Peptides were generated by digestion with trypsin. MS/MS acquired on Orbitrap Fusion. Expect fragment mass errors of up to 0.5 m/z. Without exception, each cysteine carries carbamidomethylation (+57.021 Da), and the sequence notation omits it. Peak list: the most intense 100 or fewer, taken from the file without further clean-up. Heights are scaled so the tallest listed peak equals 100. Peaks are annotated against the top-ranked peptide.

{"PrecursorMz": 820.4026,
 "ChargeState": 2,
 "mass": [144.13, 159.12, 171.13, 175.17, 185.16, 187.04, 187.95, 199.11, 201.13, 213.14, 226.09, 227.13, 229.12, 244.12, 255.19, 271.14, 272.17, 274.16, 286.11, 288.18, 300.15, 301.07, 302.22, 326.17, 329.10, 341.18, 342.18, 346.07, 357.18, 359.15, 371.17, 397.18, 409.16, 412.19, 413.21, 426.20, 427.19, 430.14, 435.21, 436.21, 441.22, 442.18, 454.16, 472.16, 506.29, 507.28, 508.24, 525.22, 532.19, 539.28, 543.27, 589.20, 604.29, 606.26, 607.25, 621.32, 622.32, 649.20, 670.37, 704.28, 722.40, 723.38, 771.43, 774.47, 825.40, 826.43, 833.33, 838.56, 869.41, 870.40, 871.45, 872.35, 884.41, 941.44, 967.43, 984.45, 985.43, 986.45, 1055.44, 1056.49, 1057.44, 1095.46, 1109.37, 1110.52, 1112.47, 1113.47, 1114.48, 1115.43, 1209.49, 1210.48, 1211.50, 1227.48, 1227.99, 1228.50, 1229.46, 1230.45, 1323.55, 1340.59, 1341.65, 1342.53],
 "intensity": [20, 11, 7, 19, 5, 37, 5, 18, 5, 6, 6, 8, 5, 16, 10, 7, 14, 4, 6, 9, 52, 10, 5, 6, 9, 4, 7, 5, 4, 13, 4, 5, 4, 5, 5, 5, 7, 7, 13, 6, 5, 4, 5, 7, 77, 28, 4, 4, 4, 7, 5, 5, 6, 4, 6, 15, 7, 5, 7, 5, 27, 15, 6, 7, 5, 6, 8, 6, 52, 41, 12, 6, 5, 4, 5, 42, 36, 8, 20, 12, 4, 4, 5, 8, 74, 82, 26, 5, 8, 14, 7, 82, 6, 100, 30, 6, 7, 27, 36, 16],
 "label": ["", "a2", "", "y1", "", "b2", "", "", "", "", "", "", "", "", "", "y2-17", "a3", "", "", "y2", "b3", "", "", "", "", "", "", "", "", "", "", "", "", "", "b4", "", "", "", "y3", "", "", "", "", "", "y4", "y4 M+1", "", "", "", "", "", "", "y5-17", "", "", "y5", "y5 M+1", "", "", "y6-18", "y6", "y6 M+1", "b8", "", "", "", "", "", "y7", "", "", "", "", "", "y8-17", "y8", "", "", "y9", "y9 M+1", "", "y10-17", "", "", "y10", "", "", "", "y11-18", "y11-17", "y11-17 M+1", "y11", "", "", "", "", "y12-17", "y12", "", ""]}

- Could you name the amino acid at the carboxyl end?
  R (arginine).

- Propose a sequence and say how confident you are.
  DAIIDGADFTDAFLR
Probability: 0.99